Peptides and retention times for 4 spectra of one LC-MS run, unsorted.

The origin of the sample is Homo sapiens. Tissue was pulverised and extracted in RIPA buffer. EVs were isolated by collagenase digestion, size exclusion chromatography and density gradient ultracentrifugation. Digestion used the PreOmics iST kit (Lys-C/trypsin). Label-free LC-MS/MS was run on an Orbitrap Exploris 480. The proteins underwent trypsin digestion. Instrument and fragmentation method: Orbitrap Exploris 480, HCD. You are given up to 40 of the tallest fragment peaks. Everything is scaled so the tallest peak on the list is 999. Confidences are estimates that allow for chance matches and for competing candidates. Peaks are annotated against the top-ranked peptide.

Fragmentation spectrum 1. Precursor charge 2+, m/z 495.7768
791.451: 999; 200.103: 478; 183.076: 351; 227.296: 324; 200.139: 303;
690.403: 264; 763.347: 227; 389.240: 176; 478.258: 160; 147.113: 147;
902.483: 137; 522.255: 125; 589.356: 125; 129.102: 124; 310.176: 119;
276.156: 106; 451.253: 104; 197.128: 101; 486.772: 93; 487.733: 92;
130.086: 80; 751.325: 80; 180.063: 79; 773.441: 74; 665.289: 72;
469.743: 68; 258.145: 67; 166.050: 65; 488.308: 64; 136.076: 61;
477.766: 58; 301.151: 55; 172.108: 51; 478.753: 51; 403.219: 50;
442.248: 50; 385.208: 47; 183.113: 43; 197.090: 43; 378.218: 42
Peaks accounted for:
mz,ion
147.11,y1
276.16,y2
389.24,y3
488.31,y4
589.36,y5
690.40,y6
791.45,y7
200.10,b2
301.15,b3
129.10,y1-18
130.09,y1-17
258.15,y2-18
773.44,y7-18
902.48,y8-17
451.25,y8-18(2+)
183.08,b2-17
172.11,a2
486.77,parent-18(2+)
403.22,internal TTTV
Suggested sequence: AQTTTVLEK (confidence 0.99)
tR = 12.2 min

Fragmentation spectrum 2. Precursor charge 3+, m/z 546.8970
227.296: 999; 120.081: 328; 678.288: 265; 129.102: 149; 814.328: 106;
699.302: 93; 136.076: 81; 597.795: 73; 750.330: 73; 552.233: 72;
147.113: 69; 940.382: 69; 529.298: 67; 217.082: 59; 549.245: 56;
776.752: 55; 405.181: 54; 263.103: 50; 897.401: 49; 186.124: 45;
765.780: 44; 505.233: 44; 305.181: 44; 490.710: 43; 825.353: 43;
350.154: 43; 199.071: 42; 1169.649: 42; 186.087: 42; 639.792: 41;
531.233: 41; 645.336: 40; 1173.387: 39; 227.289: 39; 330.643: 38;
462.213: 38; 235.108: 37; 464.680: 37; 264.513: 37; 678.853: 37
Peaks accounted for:
mz,ion
147.11,y1
552.23,y4
699.30,y5
350.15,y5(2+)
814.33,y6
462.21,b4
549.25,b5
678.29,b6
825.35,b7
940.38,b8
129.10,y1-18
405.18,y3-18
750.33,y6-64
897.40,y7-64
531.23,b5-18
330.64,b6-18(2+)
120.08,imm. F
Suggested sequence: RM(ox)TGSEFDFEEM(ox)K (confidence 0.99)
tR = 25.0 min

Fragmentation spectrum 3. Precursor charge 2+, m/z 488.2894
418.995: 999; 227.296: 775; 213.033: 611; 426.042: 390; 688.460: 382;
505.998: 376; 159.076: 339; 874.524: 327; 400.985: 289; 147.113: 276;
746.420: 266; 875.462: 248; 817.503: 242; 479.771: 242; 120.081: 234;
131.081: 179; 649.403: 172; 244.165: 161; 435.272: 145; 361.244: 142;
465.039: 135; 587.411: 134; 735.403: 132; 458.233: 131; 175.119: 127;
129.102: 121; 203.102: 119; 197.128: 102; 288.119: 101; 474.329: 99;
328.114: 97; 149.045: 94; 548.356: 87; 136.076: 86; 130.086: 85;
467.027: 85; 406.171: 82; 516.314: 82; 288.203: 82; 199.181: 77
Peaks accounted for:
mz,ion
147.11,y1
361.24,y3
474.33,y4
587.41,y5
688.46,y6
817.50,y7
874.52,y8
159.08,b2
288.12,b3
129.10,y1-18
130.09,y1-17
131.08,a2
479.77,parent-17(2+)
Suggested sequence: TGETLLTLK (confidence 0.99)
tR = 39.0 min

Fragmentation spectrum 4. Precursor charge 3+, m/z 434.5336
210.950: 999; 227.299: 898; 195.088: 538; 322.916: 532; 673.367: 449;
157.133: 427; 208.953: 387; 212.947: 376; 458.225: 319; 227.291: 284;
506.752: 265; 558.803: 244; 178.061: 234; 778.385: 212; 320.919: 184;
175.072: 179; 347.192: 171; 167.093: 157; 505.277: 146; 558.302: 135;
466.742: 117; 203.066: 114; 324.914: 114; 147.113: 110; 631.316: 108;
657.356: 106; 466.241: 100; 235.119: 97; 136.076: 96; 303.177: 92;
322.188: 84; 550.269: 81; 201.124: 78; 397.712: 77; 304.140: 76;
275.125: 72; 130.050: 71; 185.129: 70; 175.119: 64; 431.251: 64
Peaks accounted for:
mz,ion
175.12,y1
303.18,y2
631.32,y5
778.39,y6
458.23,y7(2+)
506.75,y8(2+)
550.27,y9(2+)
203.07,b2
175.07,a2
Suggested sequence: DSSPHFQAEQR (confidence 0.99)
tR = 11.7 min